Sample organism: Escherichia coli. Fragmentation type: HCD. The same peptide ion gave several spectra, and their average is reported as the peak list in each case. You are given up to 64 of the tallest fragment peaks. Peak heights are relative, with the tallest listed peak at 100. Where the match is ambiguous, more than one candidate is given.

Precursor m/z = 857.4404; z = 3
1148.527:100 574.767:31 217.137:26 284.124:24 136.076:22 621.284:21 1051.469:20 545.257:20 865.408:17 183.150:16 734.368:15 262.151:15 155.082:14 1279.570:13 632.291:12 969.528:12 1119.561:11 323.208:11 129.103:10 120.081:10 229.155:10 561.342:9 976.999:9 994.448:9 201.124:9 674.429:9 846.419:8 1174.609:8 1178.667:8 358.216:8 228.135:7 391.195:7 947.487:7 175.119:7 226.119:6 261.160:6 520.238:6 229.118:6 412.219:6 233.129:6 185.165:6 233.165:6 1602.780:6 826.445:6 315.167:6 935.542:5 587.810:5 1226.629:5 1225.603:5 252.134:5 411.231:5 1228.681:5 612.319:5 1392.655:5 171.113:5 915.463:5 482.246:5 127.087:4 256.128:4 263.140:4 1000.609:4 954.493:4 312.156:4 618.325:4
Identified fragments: int. PG-CO at 127.09 | imm(Y) at 136.08 | int. PG at 155.08 | y1 at 175.12 | a2 at 217.14 | int. PPG at 252.13 | y2 at 262.15 | int. PGE at 284.12 | b3 at 358.22 | y3 at 391.20 | y4 at 520.24 | int. PPGVPL at 561.34 | y10²⁺ at 574.77 | b5 at 618.33 | y5 at 621.28 | y6 at 734.37 | y7 at 865.41 | y18²⁺ at 977.00 | y8 at 994.45 | y9 at 1051.47 | y10 at 1148.53 | b11 at 1178.67 | y11 at 1279.57 | y12 at 1392.66 | y14 at 1602.78
Best match: MILPYPPGVPLLMPGEMLTEESR
Reliability: confident, 99%
Modifications: none | Calculated monoisotopic mass: 2569.2994 Da | Residues the ladder does not order: M1-L3, P4-Y5, P6-V9, P10-L11